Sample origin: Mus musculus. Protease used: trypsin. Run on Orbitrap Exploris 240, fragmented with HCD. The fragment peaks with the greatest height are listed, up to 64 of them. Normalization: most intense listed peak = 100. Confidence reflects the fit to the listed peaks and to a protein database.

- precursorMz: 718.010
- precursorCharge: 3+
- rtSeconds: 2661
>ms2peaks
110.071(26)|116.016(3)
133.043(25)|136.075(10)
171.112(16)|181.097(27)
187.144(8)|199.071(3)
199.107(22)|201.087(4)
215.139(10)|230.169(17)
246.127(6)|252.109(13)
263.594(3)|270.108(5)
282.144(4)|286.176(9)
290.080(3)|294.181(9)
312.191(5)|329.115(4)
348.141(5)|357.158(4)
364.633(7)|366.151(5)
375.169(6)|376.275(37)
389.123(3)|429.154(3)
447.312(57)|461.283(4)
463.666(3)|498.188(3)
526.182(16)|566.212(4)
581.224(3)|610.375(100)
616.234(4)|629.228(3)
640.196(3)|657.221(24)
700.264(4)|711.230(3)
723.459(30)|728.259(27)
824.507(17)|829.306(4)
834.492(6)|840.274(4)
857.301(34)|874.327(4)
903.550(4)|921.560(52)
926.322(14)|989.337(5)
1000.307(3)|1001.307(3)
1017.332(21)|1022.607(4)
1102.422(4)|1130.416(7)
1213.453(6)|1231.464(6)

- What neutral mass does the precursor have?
  Multiplying (m/z − 1.00728) by 3 gives a neutral mass of 2151.008 Da.

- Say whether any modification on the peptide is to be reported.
  Yes. Reportable: carbamidomethylation on C4, carbamidomethylation on C8 and a TMT 6/10/11-plex tag on K16.

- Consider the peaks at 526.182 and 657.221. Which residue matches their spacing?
  The gap is 131.039, which matches methionine (M), residue mass 131.040.

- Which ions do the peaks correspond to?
  376.275: y1 | 447.312: y2 | 610.375: y3 | 723.459: y4 | 824.507: y5 | 921.560: y6 | 461.283: y6^2+ | 1022.607: y7 | 252.109: b2 | 366.151: b3 | 526.182: b4 | 263.594: b4^2+ | 657.221: b5 | 329.115: b5^2+ | 728.259: b6 | 364.633: b6^2+ | 857.301: b7 | 429.154: b7^2+ | 1017.332: b8 | 1130.416: b9 | 1231.464: b10 | 616.234: b10^2+ | 903.550: y6-H2O | 348.141: b3-H2O | 640.196: b5-NH3 | 711.230: b6-NH3 | 840.274: b7-NH3 | 1000.307: b8-NH3 | 1213.453: b10-H2O | 498.188: a4 | 629.228: a5 | 700.264: a6 | 829.306: a7 | 989.337: a8 | 1102.422: a9 | 171.112: int TP-CO | 181.097: int TP-H2O | 187.144: int LT-CO | 199.107: int TP | 201.087: int AE | 215.139: int LT | 290.080: int EC[Carbamidomethyl] | 294.181: int LTP-H2O | 312.191: int LTP | 357.158: int C[Carbamidomethyl]LT-H2O | 375.169: int C[Carbamidomethyl]LT | 389.123: int NNC[Carbamidomethyl] | 110.071: Imm-H | 133.043: Imm-C(cam) | 136.075: Imm-Y | 230.169: intact tag | 1001.307: b8-NH3 iso1

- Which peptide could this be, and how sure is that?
  HNNC[Carbamidomethyl]MAEC[Carbamidomethyl]LTPTIYAK[TMT6plex] (99%)

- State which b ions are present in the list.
  b2, b3, b4, b5, b6, b7, b8, b9 and b10.

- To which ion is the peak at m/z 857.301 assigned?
  You are looking at b7 at m/z 857.301, which corresponds to the first 7 residues (HNNCMAE), charge 1+.

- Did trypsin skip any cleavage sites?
  Zero missed sites.

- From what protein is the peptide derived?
  Creatine kinase S-type, mitochondrial (Ckmt2, Q6P8J7), residues 60 to 75.